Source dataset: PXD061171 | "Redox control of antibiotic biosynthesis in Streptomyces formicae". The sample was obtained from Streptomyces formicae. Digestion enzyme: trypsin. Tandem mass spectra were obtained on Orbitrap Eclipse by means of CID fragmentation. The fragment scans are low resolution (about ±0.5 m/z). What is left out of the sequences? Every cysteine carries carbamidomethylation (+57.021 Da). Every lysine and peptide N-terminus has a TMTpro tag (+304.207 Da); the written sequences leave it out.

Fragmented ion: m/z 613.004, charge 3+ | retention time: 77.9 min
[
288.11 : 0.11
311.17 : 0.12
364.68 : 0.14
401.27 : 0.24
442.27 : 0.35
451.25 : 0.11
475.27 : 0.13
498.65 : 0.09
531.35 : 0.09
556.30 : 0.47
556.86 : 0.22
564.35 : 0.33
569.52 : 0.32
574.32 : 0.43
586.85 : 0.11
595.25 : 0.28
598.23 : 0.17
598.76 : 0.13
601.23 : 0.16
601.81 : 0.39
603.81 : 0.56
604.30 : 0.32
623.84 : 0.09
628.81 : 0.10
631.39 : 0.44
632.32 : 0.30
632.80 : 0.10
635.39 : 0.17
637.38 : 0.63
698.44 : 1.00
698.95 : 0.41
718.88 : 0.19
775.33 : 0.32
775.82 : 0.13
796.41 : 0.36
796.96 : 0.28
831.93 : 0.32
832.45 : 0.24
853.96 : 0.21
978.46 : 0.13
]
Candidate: VAVGPMDNNAYLLR 0.99
Molecular formula: C75[13C]7H134N20[15N]2O23S; Theoretical neutral mass: 1835.9888 Da; Share of listed intensity explained: 42%; Bonds covered: 9 of 13; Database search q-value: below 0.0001; Neutral mass: 1835.990 Da
Peak labels: y_2 288.11 | y_3 401.27 | y_4 564.35 | y_5 635.39 | y_8 978.46 | y_10(2+) 603.81 | y_11(2+) 632.80 | b_2 475.27 | b_3 574.32 | b_4 631.39 | b_9(2+) 601.81 | b_10(2+) 637.38 | b_11(2+) 718.88 | b_12(2+) 775.33 | b_13(2+) 831.93